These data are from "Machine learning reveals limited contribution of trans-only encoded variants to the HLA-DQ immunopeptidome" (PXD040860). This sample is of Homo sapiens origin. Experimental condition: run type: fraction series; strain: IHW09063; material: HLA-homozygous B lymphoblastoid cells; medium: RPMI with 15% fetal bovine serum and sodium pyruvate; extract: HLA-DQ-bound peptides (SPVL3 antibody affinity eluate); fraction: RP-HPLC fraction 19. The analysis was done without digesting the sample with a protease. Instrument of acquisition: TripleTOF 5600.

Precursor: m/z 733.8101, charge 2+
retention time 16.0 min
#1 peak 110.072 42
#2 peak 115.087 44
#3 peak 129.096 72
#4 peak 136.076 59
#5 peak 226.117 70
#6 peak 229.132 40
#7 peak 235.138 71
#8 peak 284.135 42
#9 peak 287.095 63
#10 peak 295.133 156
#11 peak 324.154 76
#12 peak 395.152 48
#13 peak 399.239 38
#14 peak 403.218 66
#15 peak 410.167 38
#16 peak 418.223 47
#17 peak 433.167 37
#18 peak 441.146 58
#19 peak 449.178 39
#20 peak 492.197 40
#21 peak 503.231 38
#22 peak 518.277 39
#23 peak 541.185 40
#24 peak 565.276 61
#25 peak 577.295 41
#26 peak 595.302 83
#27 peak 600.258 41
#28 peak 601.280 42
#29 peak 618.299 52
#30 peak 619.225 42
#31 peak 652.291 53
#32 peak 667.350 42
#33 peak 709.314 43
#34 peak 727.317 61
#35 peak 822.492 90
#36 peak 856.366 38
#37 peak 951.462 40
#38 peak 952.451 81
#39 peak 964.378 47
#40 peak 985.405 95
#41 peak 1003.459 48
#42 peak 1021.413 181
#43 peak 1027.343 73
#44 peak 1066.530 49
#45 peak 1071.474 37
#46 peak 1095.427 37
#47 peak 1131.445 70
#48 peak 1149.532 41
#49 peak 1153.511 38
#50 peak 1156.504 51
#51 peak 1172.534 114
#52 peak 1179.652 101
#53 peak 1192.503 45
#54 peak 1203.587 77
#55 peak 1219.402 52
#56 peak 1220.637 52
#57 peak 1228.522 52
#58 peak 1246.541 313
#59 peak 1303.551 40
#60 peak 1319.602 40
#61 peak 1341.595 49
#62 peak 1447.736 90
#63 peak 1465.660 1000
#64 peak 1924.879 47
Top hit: YGPQGGCADHSVFE 0.90
Modifications: none
Error: +8.5 ppm
Source protein: Disintegrin and metalloproteinase domain-containing protein 10 (ADAM10, O14672)
Species: Homo sapiens
Residues the ladder does not order: P3-Q4, G6-D9, H10-V12, F13-E14
Peaks accounted for:
- y12, 1246.541
- y10, 1021.413
- y2, 295.133
- y11-H2O, 1131.445
- imm Y, 136.076
- y13(2+), 652.291
- y5, 618.299
- y12-H2O, 1228.522
- y9, 964.378
- imm H, 110.072
- y13, 1303.551
- b5, 503.231